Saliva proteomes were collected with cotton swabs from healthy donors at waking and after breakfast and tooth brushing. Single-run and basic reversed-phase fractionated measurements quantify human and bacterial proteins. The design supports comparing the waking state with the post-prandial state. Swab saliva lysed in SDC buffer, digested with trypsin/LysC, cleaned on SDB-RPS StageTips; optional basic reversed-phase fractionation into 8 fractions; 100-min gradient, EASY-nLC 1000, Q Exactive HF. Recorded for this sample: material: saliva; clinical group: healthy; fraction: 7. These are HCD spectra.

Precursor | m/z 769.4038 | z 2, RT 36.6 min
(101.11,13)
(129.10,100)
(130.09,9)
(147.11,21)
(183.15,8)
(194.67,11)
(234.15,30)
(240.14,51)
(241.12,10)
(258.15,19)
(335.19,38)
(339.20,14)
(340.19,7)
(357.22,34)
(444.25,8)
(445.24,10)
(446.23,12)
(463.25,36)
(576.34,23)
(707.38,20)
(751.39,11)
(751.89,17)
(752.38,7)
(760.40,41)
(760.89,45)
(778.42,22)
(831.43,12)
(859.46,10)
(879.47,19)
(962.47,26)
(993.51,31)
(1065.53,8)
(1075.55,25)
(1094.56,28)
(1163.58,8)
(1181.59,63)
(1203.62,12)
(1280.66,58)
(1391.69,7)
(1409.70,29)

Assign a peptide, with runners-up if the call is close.
KEVSTNTAMIQTSK - 0.99

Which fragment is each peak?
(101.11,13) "a1"
(129.10,100) "y1-H2O"
(130.09,9) "y1-NH3"
(147.11,21) "y1"
(183.15,8) "?"
(194.67,11) "?"
(234.15,30) "y2"
(240.14,51) "b2-H2O"
(241.12,10) "b2-NH3"
(258.15,19) "b2"
(335.19,38) "y3"
(339.20,14) "b3-H2O"
(340.19,7) "b3-NH3"
(357.22,34) "b3"
(444.25,8) "b4"
(445.24,10) "y4-H2O"
(446.23,12) "y4-NH3"
(463.25,36) "y4"
(576.34,23) "y5"
(707.38,20) "y6"
(751.39,11) "?"
(751.89,17) "?"
(752.38,7) "?"
(760.40,41) "?"
(760.89,45) "parent-NH3++"
(778.42,22) "y7"
(831.43,12) "b8"
(859.46,10) "?"
(879.47,19) "y8"
(962.47,26) "b9"
(993.51,31) "y9"
(1065.53,8) "?"
(1075.55,25) "b10"
(1094.56,28) "y10"
(1163.58,8) "y11-H2O"
(1181.59,63) "y11"
(1203.62,12) "b11"
(1280.66,58) "y12"
(1391.69,7) "b13"
(1409.70,29) "y13"

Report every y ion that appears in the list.
y1, y2, y3, y4, y5, y6, y7, y8, y9, y10, y11, y12 and y13.